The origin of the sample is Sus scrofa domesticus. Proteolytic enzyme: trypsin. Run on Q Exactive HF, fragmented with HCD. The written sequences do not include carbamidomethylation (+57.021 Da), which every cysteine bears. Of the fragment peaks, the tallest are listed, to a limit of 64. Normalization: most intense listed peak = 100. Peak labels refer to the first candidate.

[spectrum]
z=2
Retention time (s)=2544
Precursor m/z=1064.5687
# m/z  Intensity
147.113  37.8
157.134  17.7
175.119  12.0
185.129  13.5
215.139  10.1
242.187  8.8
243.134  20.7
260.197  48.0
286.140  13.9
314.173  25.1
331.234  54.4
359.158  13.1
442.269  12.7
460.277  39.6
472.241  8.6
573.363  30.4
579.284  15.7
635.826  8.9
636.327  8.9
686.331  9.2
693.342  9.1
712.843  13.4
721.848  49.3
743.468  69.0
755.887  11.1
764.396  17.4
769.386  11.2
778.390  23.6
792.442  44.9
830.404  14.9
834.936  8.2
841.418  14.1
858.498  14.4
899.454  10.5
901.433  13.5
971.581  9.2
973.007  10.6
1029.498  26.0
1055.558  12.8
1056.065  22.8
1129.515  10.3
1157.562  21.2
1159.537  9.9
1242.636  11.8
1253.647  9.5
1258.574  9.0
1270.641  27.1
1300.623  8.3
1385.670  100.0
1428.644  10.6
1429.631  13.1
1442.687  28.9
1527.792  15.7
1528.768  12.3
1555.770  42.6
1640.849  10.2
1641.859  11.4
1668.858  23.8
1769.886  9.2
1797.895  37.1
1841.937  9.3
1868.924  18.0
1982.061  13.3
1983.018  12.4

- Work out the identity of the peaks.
  y1 (147.113), y2 (260.197), y3 (331.234), y4 (460.277), y5 (573.363), y7 (743.468), y8 (858.498), y9 (971.581), y14^2 (792.442), b2 (185.129), b8 (830.404), b9 (901.433), b10 (1029.498), b11 (1157.562), b11^2 (579.284), b12 (1270.641), b12^2 (635.826), b13 (1385.670), b13^2 (693.342), b14 (1442.687), b14^2 (721.848), b15 (1555.770), b15^2 (778.390), b16 (1668.858), b16^2 (834.936), b17 (1797.895), b17^2 (899.454), b18 (1868.924), y2-H2O (242.187), y4-H2O (442.269), b14-H2O^2 (712.843), b15-H2O^2 (769.386), a2 (157.134), precursor-H2O^2 (1055.558), precursor-NH3^2 (1056.065), int LE-CO (215.139), int LE (243.134), int LDG (286.140), int LEA (314.173), b12^2 13C (636.327)

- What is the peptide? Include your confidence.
  ALSSADERAQQLDGLLEALK
Certainty: 0.99
Could also be: none in contention

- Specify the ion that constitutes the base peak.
  The peak at m/z 1385.670 belongs to b13, i.e. the first 13 residues (ALSSADERAQQLD), charge 1+.

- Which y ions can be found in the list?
  y1, y2, y3, y4, y5, y7, y8, y9 and y14.

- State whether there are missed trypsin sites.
  1 missed, following R8.

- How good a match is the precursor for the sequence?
  Error +2.7 ppm vs. calculated m/z 1064.5659.